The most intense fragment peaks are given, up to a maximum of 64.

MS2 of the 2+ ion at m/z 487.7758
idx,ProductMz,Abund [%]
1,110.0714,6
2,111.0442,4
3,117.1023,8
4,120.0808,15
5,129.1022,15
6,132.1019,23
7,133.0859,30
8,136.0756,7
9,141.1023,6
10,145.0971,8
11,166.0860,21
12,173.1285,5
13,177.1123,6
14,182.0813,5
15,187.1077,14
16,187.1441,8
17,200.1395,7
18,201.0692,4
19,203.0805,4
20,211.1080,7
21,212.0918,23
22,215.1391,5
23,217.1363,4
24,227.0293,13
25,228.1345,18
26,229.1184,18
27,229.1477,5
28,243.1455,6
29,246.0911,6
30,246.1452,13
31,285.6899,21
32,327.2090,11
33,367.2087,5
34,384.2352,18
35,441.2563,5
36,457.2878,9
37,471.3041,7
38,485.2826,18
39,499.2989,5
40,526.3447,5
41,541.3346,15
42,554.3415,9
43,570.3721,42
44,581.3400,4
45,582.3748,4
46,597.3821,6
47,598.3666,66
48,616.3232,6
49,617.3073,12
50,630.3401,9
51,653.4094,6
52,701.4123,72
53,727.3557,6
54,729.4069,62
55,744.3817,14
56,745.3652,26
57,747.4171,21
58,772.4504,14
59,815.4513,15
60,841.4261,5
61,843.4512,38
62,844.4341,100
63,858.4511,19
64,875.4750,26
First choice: VQRTLMNL
Match confidence: 99%
Mods: none; Precursor mass error: -0.9 ppm; Share of listed intensity explained: 50%; Bonds covered: 7 of 7; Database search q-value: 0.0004; Species: Homo sapiens; Neutral mass: 973.537 Da; Order taken from the database: none
Ions assigned: 132.1019 is y1, 246.1452 is y2, 747.4171 is y6, 875.4750 is y7, 228.1345 is b2, 384.2352 is b3, 485.2826 is b4, 243.1455 is b4 2+, 598.3666 is b5, 729.4069 is b6, 843.4512 is b7, 229.1184 is y2-NH3, 858.4511 is y7-NH3, 211.1080 is b2-NH3, 367.2087 is b3-NH3, 581.3400 is b5-NH3, 200.1395 is a2, 457.2878 is a4, 570.3721 is a5, 701.4123 is a6, 815.4513 is a7, 499.2989 is int QRTL

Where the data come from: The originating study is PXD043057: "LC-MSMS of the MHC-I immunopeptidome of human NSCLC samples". Sample source (organism): Homo sapiens. Experimental condition: material: lung tumor tissue; clinical group: non-small cell lung carcinoma; extract: MHC class I immunoprecipitation (W6/32), eluted peptides. The peptides were analyzed without enzymatic digestion. The data come from orbitrap.